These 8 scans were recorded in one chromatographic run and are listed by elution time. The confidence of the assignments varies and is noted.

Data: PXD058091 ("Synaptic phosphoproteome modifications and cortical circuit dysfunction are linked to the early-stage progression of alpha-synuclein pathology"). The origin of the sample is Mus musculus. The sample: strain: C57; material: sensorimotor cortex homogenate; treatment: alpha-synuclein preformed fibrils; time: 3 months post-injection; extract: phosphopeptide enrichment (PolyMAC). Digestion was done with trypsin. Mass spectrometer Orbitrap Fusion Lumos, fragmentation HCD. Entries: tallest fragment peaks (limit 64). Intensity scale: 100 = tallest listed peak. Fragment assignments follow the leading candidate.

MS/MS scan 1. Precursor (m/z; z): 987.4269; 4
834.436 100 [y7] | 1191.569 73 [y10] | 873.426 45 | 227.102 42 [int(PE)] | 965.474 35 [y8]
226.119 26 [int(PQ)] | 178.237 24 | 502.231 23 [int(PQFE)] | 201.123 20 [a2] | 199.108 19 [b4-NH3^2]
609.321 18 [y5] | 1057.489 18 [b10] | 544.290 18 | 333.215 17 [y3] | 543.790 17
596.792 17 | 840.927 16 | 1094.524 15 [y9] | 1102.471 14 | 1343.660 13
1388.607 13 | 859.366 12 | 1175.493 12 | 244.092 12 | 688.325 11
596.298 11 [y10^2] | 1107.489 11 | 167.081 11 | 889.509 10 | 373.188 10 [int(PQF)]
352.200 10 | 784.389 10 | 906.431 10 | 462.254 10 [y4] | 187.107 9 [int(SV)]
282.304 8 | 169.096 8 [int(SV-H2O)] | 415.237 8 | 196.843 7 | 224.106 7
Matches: {"DLKGPSSQEDESGGLEDS(+79.97)PDRGAC(+57.02)STPEMPQFESVK": 0.30, "DLKGPSSQEDESGGLEDSPDRGAC(+57.02)ST(+79.97)PEMPQFESVK": 0.10, "DLKGPSSQEDES(+79.97)GGLEDSPDRGAC(+57.02)STPEMPQFESVK": 0.05, "DLKGPSSQEDESGGLEDSPDRGAC(+57.02)S(+79.97)TPEMPQFESVK": 0.05}

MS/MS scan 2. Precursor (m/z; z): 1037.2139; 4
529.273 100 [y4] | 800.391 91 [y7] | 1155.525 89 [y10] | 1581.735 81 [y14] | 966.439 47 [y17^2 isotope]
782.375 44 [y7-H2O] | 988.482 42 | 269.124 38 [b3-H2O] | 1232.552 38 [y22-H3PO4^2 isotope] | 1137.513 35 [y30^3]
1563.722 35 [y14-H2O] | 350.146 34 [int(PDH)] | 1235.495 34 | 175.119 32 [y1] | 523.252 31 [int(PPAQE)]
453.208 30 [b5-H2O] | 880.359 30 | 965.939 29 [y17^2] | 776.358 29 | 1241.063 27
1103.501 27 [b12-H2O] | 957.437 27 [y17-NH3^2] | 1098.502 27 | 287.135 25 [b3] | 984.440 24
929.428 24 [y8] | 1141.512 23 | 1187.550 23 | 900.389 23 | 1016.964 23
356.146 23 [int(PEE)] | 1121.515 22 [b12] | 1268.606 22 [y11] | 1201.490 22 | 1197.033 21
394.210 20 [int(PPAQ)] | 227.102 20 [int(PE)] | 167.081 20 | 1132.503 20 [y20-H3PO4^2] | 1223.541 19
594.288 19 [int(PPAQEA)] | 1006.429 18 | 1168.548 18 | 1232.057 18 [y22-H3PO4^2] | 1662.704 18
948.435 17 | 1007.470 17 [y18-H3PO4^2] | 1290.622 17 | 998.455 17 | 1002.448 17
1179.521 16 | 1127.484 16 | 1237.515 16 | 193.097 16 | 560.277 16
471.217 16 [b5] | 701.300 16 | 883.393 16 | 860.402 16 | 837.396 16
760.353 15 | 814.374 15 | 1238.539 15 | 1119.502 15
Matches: {"ASQPSPPAQEAGYSTLAQSYT(+79.97)PDHPSELPEEPSSPQER": 0.55, "ASQPSPPAQEAGYS(+79.97)TLAQSYTPDHPSELPEEPSSPQER": 0.10, "ASQPSPPAQEAGYSTLAQS(+79.97)YTPDHPSELPEEPSSPQER": 0.10, "ASQPSPPAQEAGYST(+79.97)LAQSYTPDHPSELPEEPSSPQER": 0.05}

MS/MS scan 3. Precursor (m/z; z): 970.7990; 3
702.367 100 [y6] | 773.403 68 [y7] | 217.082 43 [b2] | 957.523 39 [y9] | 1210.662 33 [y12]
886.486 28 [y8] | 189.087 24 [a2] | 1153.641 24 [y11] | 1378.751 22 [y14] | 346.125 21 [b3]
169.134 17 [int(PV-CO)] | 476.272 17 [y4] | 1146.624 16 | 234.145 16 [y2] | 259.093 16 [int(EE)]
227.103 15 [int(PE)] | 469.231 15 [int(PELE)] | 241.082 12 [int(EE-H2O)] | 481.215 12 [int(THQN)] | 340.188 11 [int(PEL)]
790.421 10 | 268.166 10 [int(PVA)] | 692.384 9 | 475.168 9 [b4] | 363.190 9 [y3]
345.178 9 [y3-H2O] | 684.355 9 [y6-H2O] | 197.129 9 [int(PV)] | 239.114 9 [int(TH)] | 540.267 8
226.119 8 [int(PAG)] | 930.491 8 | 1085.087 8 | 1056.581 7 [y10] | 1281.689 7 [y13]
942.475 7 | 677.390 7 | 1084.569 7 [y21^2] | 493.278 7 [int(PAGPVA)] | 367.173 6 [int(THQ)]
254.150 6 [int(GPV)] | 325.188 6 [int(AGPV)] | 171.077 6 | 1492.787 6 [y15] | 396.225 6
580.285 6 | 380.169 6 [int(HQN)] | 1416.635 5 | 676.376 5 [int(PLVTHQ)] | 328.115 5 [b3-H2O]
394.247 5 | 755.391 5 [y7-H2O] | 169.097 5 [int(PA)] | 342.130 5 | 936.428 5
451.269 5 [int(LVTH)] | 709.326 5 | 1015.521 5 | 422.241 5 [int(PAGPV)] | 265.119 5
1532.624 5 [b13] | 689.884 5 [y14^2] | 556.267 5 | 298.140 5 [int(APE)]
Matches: {"SEEETS(+79.97)PLVTHQNPAGPVAIAPELESK": 0.85, "SEEET(+79.97)SPLVTHQNPAGPVAIAPELESK": 0.10}

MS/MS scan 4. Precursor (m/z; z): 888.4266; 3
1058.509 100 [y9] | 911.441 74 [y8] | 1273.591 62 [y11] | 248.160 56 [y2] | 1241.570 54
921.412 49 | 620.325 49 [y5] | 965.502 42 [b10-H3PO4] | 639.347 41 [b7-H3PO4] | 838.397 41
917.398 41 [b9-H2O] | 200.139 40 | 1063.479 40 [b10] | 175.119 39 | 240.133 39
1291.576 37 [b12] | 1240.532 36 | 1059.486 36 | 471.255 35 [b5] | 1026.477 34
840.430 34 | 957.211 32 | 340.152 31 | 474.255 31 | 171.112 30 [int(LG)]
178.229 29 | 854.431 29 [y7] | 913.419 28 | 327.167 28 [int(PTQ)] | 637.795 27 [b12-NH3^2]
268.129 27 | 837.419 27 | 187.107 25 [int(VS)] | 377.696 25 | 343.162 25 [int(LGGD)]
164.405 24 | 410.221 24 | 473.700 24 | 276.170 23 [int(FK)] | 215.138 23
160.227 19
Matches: {"KLGGDVS(+79.97)PTQIDVSQFGSFKEDTK": 0.90}

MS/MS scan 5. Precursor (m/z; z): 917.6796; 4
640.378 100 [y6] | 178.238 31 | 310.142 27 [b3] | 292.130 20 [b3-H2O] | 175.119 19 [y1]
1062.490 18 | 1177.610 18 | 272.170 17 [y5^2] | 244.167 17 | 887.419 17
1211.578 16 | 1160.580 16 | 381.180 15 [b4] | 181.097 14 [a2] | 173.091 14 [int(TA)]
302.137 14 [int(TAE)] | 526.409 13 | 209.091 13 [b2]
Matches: {"(-17.03)-QPTAEGSGSDTHSVESLTAQNLSLHSGTAT(+79.97)PPLTGR": 0.20, "(-17.03)-QPTAEGSGSDTHSVESLTAQNLSLHS(+79.97)GTATPPLTGR": 0.05, "(-17.03)-QPTAEGSGSDTHSVESLTAQNLSLHSGT(+79.97)ATPPLTGR": 0.05}

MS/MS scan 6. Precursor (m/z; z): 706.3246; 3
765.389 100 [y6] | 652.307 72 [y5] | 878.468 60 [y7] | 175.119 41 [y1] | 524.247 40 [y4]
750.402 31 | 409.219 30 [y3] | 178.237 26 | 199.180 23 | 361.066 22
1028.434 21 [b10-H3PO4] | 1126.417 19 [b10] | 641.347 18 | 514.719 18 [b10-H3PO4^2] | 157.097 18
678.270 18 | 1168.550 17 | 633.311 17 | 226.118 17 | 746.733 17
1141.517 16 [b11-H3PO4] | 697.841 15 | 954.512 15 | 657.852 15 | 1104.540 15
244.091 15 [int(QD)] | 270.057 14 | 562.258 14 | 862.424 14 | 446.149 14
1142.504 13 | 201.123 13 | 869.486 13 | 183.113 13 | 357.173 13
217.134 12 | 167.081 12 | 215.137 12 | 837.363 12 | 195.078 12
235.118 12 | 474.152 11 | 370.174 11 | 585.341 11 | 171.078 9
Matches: {"GGSKQQS(+79.97)EEDLLLQDFSR": 0.55, "GGS(+79.97)KQQSEEDLLLQDFSR": 0.35}

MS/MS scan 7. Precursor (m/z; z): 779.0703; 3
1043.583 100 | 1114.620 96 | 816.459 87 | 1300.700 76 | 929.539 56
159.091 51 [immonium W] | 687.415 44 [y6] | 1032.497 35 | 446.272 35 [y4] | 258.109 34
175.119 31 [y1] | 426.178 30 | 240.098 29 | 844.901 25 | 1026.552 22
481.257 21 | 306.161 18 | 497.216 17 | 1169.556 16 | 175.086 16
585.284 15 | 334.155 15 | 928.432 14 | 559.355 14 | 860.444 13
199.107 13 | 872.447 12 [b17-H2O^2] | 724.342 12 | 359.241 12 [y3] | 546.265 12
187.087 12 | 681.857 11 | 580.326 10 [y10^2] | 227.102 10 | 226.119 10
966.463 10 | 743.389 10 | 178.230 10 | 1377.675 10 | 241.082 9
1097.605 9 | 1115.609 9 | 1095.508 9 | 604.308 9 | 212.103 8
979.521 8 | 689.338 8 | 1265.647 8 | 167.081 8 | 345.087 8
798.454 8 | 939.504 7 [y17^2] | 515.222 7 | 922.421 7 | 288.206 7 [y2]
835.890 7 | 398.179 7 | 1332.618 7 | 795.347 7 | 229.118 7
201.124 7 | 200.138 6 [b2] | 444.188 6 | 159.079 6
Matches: {"AKNGSWAAGYGIWNTAIQSAIR": 0.90}
Further peaks fit a co-eluting peptide: FWEVISDEHGIDPTGTYHGDSDLQLER (4+, m/z 779.86): b2 334.155, y7 860.444, y9 1032.497, y10 1169.556, y11 1332.618

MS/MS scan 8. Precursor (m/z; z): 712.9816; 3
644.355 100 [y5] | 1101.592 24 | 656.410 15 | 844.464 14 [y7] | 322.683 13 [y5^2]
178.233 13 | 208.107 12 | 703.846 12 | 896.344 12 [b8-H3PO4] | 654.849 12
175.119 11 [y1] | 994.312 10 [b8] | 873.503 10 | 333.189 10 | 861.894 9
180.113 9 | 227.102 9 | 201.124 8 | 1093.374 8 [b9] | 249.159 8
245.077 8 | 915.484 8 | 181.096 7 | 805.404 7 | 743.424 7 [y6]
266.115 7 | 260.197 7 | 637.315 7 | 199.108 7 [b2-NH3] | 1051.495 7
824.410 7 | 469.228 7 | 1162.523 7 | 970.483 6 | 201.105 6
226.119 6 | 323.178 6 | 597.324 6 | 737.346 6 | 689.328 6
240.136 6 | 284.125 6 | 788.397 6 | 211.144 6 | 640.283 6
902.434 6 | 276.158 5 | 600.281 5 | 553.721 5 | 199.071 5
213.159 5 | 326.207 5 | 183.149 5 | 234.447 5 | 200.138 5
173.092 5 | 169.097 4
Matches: {"KSS(+79.97)TVS(+79.97)EDVEATVPMLQR": 0.20, "KS(+79.97)STVS(+79.97)EDVEATVPMLQR": 0.15, "KSST(+79.97)VS(+79.97)EDVEATVPMLQR": 0.15, "KSS(+79.97)T(+79.97)VSEDVEATVPMLQR": 0.10}